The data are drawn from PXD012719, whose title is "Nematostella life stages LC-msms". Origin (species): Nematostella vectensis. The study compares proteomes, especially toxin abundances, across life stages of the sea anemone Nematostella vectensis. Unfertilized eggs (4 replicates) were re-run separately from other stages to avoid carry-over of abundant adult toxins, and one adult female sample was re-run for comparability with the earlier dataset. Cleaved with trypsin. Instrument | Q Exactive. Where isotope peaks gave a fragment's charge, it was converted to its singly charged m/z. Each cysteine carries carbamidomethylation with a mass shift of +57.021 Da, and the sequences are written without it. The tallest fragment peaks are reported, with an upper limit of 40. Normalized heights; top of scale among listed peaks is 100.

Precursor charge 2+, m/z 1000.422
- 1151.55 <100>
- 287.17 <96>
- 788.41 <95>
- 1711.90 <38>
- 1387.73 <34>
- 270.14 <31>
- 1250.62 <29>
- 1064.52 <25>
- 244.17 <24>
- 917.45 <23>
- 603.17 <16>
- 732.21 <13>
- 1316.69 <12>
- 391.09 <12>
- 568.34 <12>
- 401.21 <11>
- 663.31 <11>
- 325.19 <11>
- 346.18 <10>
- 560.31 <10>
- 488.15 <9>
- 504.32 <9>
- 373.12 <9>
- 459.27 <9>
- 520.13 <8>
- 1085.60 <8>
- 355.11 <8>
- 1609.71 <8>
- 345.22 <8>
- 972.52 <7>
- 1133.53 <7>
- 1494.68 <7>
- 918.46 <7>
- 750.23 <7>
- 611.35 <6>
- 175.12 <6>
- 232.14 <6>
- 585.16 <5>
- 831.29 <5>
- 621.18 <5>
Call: ETCDDEVSFEPMTLNGR (prob. 99%)
Modified residues: only the fixed ones; Molecular formula: C81H126N22O33S2; Calculated monoisotopic mass: 1998.8299 Da; Explained intensity: 55%; Precursor neutral mass: 1998.829 Da
Explained peaks: 175.12 (y1), 232.14 (y2), 346.18 (y3), 459.27 (y4), 560.31 (y5), 788.41 (y7), 917.45 (y8), 1064.52 (y9), 1151.55 (y10), 1250.62 (y11), 1494.68 (y13), 1609.71 (y14), 621.18 (b5), 750.23 (b6), 1133.53 (y10-H2O), 373.12 (b3-H2O), 488.15 (b4-H2O), 603.17 (b5-H2O), 732.21 (b6-H2O), 831.29 (b7-H2O), 391.09 (internal-CDD), 520.13 (internal-CDDE)